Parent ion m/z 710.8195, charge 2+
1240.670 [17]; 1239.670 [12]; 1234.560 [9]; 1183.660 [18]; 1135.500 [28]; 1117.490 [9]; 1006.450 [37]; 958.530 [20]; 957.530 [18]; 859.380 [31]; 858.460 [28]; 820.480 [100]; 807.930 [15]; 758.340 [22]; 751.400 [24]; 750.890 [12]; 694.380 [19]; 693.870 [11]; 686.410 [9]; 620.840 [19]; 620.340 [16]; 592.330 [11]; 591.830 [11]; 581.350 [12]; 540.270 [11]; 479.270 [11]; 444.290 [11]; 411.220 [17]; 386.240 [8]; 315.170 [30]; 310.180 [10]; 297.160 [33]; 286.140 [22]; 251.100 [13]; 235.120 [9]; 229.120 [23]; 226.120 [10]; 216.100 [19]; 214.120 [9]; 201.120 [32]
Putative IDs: {"GEVEFTSMETYK": "confident, 99%"}
Modifications: none
Mass error: +1.2 ppm
Explained intensity: 25%
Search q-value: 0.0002
Source protein: D-beta-hydroxybutyrate dehydrogenase, mitochondrial (Bdh1, P29147)
Protein positions: 151-162
Organism: Rattus norvegicus
Neutral mass: 1419.624 Da
Termini: one end was not made by the enzyme
Peak identities:
1240.670 [17] [unassigned]; 1239.670 [12] [unassigned]; 1234.560 [9] [y10]; 1183.660 [18] [unassigned]; 1135.500 [28] [y9]; 1117.490 [9] [y9-H2O]; 1006.450 [37] [y8]; 958.530 [20] [unassigned]; 957.530 [18] [unassigned]; 859.380 [31] [y7]; 858.460 [28] [unassigned]; 820.480 [100] [unassigned]; 807.930 [15] [unassigned]; 758.340 [22] [y6]; 751.400 [24] [unassigned]; 750.890 [12] [unassigned]; 694.380 [19] [unassigned]; 693.870 [11] [unassigned]; 686.410 [9] [unassigned]; 620.840 [19] [unassigned]; 620.340 [16] [unassigned]; 592.330 [11] [unassigned]; 591.830 [11] [unassigned]; 581.350 [12] [unassigned]; 540.270 [11] [y4]; 479.270 [11] [unassigned]; 444.290 [11] [unassigned]; 411.220 [17] [y3]; 386.240 [8] [unassigned]; 315.170 [30] [unassigned]; 310.180 [10] [y2]; 297.160 [33] [unassigned]; 286.140 [22] [b3]; 251.100 [13] [unassigned]; 235.120 [9] [unassigned]; 229.120 [23] [unassigned]; 226.120 [10] [unassigned]; 216.100 [19] [unassigned]; 214.120 [9] [unassigned]; 201.120 [32] [unassigned]

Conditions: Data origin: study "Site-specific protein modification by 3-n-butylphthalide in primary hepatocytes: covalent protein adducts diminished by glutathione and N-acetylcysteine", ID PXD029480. The sample was sourced from Rattus norvegicus. Cleavage enzyme: trypsin. What were the spectra measured on? Q Exactive HF-X.